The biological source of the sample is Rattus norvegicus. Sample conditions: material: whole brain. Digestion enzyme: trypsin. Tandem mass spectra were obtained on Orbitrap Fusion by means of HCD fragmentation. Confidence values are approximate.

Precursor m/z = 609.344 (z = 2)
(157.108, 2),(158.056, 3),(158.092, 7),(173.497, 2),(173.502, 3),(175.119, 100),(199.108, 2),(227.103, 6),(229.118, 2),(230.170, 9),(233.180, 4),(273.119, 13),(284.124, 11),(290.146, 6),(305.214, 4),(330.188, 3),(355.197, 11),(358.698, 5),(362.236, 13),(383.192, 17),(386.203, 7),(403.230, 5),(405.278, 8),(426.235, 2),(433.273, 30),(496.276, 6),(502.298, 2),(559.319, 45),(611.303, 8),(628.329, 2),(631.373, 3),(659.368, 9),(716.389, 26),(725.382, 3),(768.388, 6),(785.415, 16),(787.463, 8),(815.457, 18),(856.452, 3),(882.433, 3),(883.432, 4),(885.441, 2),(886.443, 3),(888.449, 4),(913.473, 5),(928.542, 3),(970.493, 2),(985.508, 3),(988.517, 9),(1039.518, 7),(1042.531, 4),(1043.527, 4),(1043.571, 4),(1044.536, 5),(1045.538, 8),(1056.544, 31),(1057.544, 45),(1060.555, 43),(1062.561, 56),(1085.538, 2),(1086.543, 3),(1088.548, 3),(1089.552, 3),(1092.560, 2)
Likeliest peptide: [TMTpro]-GAPEGVIDR
How sure: 0.99
Modifications: a TMTpro tag on the N-terminus
Formula: C46[13C]7H89N13[15N]2O17
Calculated mass: 1216.6736 Da
Share of listed intensity explained: 57%
Backbone bonds with an ion: 7 of 8
Observed mass: 1216.673 Da
Ion assignments: 175.119 is y1, 290.146 is y2, 403.230 is y3, 502.298 is y4, 559.319 is y5, 785.415 is y7, 856.452 is y8, 362.236 is b1, 433.273 is b2, 659.368 is b4, 716.389 is b5, 815.457 is b6, 928.542 is b7, 1043.571 is b8, 157.108 is y1-18, 158.092 is y1-17, 273.119 is y2-17, 386.203 is y3-17, 768.388 is y7-17, 405.278 is a2, 631.373 is a4, 787.463 is a6, 199.108 is int. PE-28, 227.103 is int. PE, 229.118 is int. ID, 284.124 is int. PEG, 383.192 is int. PEGV, 496.276 is int. PEGVI, 611.303 is int. PEGVID, 305.214 is cleaved tag